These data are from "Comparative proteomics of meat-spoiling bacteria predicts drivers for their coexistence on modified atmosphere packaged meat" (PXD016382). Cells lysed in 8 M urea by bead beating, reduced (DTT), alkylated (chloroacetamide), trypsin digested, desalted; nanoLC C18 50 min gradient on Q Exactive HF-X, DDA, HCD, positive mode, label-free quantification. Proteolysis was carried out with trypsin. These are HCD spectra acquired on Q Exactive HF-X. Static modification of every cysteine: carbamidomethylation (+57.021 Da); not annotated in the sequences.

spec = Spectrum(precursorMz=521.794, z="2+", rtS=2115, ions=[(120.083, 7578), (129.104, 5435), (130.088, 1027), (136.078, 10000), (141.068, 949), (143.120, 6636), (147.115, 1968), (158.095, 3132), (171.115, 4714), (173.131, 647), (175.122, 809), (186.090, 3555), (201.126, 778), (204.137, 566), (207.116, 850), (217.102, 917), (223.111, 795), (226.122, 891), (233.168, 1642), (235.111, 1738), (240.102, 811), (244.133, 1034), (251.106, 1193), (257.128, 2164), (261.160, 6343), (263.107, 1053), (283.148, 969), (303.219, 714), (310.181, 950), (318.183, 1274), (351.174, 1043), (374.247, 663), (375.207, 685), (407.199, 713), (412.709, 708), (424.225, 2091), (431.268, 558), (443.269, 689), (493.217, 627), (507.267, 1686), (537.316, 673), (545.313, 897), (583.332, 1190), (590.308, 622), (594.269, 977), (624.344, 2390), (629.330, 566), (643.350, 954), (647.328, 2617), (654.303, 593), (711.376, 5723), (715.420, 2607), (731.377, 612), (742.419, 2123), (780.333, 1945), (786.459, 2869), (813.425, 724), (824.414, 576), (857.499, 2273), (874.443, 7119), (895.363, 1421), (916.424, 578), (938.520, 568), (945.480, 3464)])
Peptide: NAAAGLNIGGGK - very strong
Chemical formula: C43H75N15O15
Calculated mass: 1041.5567 Da
Explained intensity: 29%
Backbone bonds with an ion: 9 of 11
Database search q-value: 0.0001
Protein match: Branched-chain amino acid dehydrogenase (bcd, A0A1D2KIR8)
Taxon: Brochothrix thermosphacta
Measured neutral mass: 1041.573 Da
Order not fixed by the main ion series: N1-A2, G5-L6
Matched peaks: 147.115 (y1), 204.137 (y2), 261.160 (y3), 318.183 (y4), 431.268 (y5), 545.313 (y6), 715.420 (y8), 786.459 (y9), 857.499 (y10), 186.090 (b2), 257.128 (b3), 129.104 (y1-H2O), 130.088 (y1-NH3), 244.133 (y3-NH3), 240.102 (b3-NH3), 158.095 (a2)
Probable co-eluting peptide: VAYSSINYK (2+), giving 171.115 (b2), 310.181 (y2), 424.225 (y3), 624.344 (y5), 711.376 (y6), 874.443 (y7), 945.480 (y8)